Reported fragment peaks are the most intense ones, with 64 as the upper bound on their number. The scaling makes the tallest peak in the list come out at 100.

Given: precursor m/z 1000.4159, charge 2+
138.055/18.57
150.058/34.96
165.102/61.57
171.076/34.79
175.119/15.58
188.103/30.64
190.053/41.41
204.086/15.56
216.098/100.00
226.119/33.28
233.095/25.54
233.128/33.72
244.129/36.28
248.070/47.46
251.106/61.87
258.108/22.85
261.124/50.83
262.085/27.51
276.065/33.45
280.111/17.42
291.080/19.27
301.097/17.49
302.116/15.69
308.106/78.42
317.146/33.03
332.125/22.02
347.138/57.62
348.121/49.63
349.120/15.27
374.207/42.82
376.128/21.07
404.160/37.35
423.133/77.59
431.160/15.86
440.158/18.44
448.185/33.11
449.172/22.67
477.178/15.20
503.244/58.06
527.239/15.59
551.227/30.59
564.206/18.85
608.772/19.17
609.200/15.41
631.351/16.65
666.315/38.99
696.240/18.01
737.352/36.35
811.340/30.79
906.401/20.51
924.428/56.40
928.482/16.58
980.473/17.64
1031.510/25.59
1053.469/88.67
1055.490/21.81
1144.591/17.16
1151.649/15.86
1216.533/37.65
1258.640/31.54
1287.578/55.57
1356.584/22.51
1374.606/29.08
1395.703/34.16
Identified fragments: y1 +M at 150.058 | y2 +T at 251.106 | b2 +FC[Carbamidomethyl] at 308.106 | b3 +D at 423.133 | b4 +K at 551.227 | b6 +PY at 811.340 | b7 +L at 924.428 | b8 +E at 1053.469 | b8²⁺ at 527.239 | b9 +Y at 1216.533 | b9²⁺ at 608.772 | b10 +A at 1287.578 | b11 +S at 1374.606 | y2-H2O at 233.095 | y3-H2O at 347.138 | y3-NH3 at 348.121 | y4-H2O at 448.185 | y4-NH3 at 449.172 | y5-NH3 at 609.200 | b11-H2O at 1356.584 | a2 at 280.111 | int. TN-CO at 188.103 | int. TN at 216.098 | int. PY-CO at 233.128 | int. DK at 244.129 | int. SC[Carbamidomethyl] at 248.070 | int. PY at 261.124 | int. C[Carbamidomethyl]T at 262.085 | int. C[Carbamidomethyl]D at 276.065 | int. TNT at 317.146 | int. SC[Carbamidomethyl]T at 349.120 | int. PYL at 374.207 | int. C[Carbamidomethyl]TN at 376.128 | int. C[Carbamidomethyl]DK at 404.160 | int. C[Carbamidomethyl]TNT at 477.178 | int. PYLEY at 666.315 | int. PYLEYA at 737.352
Peptide matches:
- FC[Carbamidomethyl]DKPYLEYASC[Carbamidomethyl]TNTM (prob. 0.99)
Precursor mass error: +0.5 ppm | Explained intensity: 69% | Bonds covered: 11 of 15 | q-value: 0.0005 | Organism: Ovis aries | Measured neutral mass: 1998.817 Da | Termini: one end was not made by the enzyme

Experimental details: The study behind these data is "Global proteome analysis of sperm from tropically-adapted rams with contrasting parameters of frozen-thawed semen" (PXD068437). Organism of origin: Ovis aries. Label-free shotgun proteomics of sperm from tropically adapted hair rams classified as high or low semen freezability based on the loss of post-thaw motility. Each ram contributed two pooled sperm samples, from odd- and even-numbered collection days, each run in technical duplicate. The aim was to find proteins linked to sperm cryotolerance. The sample: strain: hair sheep. Cleaved with trypsin. Recorded on Q Exactive Plus.